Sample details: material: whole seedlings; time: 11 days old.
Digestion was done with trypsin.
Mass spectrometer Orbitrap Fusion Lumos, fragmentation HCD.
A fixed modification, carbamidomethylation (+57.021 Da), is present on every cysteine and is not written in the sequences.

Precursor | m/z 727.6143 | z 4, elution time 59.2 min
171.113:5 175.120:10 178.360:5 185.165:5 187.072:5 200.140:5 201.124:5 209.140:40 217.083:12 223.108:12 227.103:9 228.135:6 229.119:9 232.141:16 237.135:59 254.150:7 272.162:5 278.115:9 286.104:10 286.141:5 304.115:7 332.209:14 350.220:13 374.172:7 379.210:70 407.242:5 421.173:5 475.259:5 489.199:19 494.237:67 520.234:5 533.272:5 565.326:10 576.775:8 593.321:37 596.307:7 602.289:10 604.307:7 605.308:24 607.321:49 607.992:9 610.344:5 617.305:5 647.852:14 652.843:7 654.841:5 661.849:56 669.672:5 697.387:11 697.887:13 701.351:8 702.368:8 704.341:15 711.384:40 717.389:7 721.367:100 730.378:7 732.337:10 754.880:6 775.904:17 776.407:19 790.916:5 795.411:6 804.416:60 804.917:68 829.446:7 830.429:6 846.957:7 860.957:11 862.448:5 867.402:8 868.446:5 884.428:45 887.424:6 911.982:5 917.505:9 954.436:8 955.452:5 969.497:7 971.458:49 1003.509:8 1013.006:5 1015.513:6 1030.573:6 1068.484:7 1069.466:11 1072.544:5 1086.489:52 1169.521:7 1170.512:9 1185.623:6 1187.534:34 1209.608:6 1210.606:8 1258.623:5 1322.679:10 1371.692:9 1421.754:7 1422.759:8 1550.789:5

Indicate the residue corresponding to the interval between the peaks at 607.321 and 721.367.
Spacing 114.046 -> asparagine (N), residue mass 114.043.

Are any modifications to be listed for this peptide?
None.

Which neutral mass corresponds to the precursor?
With 1.00728 as the proton mass, (m/z − 1.00728) × 4 = 2906.428 Da.

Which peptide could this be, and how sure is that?
HVLGWKPEFDLVEGLTDSYNLDFGR - 0.99

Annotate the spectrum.
171.113	LG internal
175.120	y1
187.072	EG internal
200.140	NL-28 internal
201.124	DL-28 internal
209.140	a2
217.083	TD internal
227.103	PE internal
228.135	NL internal
229.119	DL internal
232.141	y2
237.135	b2
254.150	GLT-18 internal
272.162	GLT internal
278.115	YN internal
286.104	TDS-18 internal
286.141	VEG internal
304.115	TDS internal
332.209	b3-18
350.220	b3
374.172	PEF internal
379.210	y3
407.242	b4
475.259	FDLV internal
489.199	PEFD internal
494.237	y4
565.326	a5
593.321	b5
596.307	b10-18(2+)
605.308	b10(2+)
607.321	y5
607.992	b16(3+)
652.843	b11-18(2+)
661.849	b11(2+)
701.351	PEFDLV internal
704.341	y6-17
711.384	b12(2+)
721.367	y6
775.904	b13(2+)
776.407	b13(2+)+i
795.411	b14-18(2+)
804.416	b14(2+)
804.917	b14(2+)+i
860.957	b15(2+)
867.402	y7-17
884.428	y7
954.436	y8-17
971.458	y8
1003.509	b18-18(2+)
1068.484	y9-18
1069.466	y9-17
1086.489	y9
1169.521	y10-18
1170.512	y10-17
1187.534	y10
1209.608	b10
1210.606	b10+i
1421.754	b12
1422.759	b12+i